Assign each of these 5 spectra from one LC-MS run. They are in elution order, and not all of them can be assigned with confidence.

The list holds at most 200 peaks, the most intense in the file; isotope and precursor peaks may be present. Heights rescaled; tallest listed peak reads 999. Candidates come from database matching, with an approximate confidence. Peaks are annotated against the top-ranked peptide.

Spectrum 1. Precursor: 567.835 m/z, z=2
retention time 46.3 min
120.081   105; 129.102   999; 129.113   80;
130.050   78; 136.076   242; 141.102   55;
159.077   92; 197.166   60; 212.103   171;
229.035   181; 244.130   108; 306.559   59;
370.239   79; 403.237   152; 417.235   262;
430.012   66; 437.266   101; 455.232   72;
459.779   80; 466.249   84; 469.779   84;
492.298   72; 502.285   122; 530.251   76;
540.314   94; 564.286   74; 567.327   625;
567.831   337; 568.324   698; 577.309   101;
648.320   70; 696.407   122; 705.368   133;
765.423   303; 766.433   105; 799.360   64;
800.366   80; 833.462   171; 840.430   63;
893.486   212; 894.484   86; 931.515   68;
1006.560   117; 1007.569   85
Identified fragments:
y5 540.314
y7 +PQ 765.423
y9 +GA 893.486
y10 +L 1006.560
b4 370.239
b7 +PQT 696.407
b8 +H 833.462
b8++ 417.235
b10++ +LG 502.285
precursor++ 567.831
internal-PQTHL 577.309
y7 M+1 766.433
y9 M+1 894.484
y10 M+1 1007.569
Proposed sequence: KLGAPQTHLGL, 99%
Calculated monoisotopic mass: 1133.6557 Da

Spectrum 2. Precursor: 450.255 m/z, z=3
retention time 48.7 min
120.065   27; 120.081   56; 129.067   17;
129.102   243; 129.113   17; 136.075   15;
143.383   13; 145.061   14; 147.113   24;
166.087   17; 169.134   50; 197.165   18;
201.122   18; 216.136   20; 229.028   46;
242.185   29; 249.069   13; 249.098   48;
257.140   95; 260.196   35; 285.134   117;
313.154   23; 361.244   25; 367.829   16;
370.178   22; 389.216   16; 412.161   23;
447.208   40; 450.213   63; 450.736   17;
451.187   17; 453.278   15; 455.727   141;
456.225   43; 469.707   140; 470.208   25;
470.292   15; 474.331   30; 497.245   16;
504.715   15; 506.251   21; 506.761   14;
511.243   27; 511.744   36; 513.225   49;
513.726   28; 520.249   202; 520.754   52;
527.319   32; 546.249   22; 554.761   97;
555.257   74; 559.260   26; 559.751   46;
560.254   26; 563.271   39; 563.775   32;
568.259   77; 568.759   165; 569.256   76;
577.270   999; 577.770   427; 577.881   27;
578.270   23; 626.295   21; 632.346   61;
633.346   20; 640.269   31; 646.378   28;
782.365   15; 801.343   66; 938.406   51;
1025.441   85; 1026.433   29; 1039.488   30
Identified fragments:
y1 +T 120.065
y3 +KL 361.244
y4 +I 474.331
y6 +GD 646.378
b3 +KM[Oxidation]L 389.216
b6 +VSG 632.346
b6 M+1 633.346
Proposed sequence: KM[Oxidation]LVSGAGDIKLT, 90%
Calculated monoisotopic mass: 1347.7432 Da

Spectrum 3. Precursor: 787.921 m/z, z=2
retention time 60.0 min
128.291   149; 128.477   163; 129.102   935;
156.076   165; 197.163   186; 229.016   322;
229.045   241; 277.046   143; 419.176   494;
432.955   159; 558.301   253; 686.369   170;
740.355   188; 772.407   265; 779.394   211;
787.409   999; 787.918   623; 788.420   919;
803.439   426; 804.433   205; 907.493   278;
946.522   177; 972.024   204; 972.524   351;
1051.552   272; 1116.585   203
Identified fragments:
y9 803.439
y12 +VDV 1116.585
b5 558.301
b7 +DV 772.407
precursor-NH3++ 779.394
precursor++ 787.918
precursor++ M+1 788.420
Proposed sequence: KC[Carbamidomethyl]AVVDVPFGGAKAGV, 60%

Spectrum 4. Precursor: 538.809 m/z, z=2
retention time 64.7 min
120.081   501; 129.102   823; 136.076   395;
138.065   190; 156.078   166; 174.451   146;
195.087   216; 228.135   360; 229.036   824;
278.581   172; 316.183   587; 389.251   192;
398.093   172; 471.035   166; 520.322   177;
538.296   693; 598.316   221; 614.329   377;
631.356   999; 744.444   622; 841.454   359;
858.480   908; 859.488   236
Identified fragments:
b3 +KLF 389.251
b5 +NQ 631.356
b5++ 316.183
b6 +I 744.444
b7 +N 858.480
b5-NH3 614.329
b7-NH3 841.454
internal-IN 228.135
immonium F 120.081
b7 M+1 859.488
Proposed sequence: KLFNQINIS, 98%
Calculated monoisotopic mass: 1075.6026 Da
From protein: COP9 signalosome complex subunit 5 (COPS5, Q92905)

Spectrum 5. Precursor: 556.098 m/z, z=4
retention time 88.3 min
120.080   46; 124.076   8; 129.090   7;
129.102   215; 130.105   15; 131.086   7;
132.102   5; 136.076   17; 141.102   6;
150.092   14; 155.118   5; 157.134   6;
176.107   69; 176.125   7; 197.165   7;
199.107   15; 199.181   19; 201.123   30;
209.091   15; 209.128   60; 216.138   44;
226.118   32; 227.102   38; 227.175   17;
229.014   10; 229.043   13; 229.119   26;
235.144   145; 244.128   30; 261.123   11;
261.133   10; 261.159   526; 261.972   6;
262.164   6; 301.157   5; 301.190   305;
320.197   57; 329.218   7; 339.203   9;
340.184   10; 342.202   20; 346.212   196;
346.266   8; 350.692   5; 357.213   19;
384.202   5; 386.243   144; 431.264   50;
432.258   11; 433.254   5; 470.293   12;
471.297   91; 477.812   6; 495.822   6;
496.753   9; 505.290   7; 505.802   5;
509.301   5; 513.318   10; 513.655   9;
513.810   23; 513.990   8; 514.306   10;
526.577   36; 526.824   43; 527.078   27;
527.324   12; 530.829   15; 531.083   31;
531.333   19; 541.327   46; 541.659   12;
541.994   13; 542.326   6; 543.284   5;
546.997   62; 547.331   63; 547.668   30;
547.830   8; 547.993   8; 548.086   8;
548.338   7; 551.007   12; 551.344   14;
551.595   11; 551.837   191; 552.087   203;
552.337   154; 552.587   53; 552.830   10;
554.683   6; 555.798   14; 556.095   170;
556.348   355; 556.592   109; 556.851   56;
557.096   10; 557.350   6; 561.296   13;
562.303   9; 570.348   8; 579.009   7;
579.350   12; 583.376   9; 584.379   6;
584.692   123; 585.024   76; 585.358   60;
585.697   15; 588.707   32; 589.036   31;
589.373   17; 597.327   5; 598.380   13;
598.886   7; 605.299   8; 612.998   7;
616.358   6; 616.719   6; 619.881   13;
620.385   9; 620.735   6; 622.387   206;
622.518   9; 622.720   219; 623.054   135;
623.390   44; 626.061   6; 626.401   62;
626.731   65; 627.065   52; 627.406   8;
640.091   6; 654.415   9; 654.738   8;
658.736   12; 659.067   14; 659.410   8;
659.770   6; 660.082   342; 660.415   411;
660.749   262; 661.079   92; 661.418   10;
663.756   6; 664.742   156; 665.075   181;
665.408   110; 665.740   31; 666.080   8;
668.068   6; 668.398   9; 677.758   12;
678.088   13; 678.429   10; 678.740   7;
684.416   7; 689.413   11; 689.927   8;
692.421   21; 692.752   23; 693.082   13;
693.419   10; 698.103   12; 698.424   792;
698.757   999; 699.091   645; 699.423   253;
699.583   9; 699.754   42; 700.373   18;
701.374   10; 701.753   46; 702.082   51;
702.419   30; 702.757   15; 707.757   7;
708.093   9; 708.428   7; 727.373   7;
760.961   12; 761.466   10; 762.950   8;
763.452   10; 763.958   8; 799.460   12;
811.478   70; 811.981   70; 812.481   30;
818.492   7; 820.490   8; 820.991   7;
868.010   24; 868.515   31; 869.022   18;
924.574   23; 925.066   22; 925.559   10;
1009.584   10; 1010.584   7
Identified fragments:
y4 432.258
y5 +E 561.296
y9++ 513.810
y10++ +I 570.348
y11++ +V 619.881
y14+++ +PFR 546.997
y15+++ +L 584.692
y16+++ +I 622.387
y17+++ +I 660.082
y18+++ +D 698.424
b2 +KD 244.128
b3 +I 357.213
b4 +I 470.293
b5 +L 583.376
b10++ 598.380
y5-H2O 543.284
y6-NH3 700.373
y6-NH3++ 350.692
y9-NH3 1009.584
y9-NH3++ 505.290
y12-NH3++ 689.413
y13-NH3++ 762.950
y14-NH3++ 811.478
b2-H2O 226.118
b2-NH3 227.102
b3-H2O 339.203
b3-NH3 340.184
a3 329.218
precursor-H2O++++ 551.595
precursor-NH3++++ 551.837
precursor++++ 556.095
internal-II-CO 199.181
internal-DI-CO 201.123
internal-II 227.175
internal-DI 229.119
internal-DII 342.202
internal-ILPF 471.297
immonium F 120.080
y14+++ M+1 547.331
y14+++ M+2 547.668
precursor-NH3++++ M+1 552.087
precursor-NH3++++ M+2 552.337
precursor-NH3++++ M+3 552.587
precursor++++ M+1 556.348
y5 M+1 562.303
b5 M+1 584.379
y15+++ M+1 585.024
y15+++ M+2 585.358
y15+++ M+3 585.697
b10++ M+1 598.886
y11++ M+1 620.385
y16+++ M+1 622.720
y16+++ M+2 623.054
y16+++ M+3 623.390
y17+++ M+1 660.415
y17+++ M+2 660.749
y17+++ M+3 661.079
y18+++ M+1 698.757
y18+++ M+2 699.091
y18+++ M+3 699.423
y6-NH3 M+1 701.374
y13-NH3++ M+1 763.452
y13-NH3++ M+2 763.958
y14-NH3++ M+1 811.981
y14-NH3++ M+2 812.481
y9-NH3 M+1 1010.584
Proposed sequence: KDIILPFRVIPLVREVGRT, 90%
Calculated monoisotopic mass: 2220.3470 Da
From protein: AP-2 complex subunit mu (AP2M1, Q96CW1)

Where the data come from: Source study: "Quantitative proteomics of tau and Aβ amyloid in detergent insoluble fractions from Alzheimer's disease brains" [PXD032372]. Sampled organism(s): Homo sapiens. Enzymatic digestion was performed using Lys-N. The spectra come from Orbitrap Eclipse, and fragmentation was by HCD.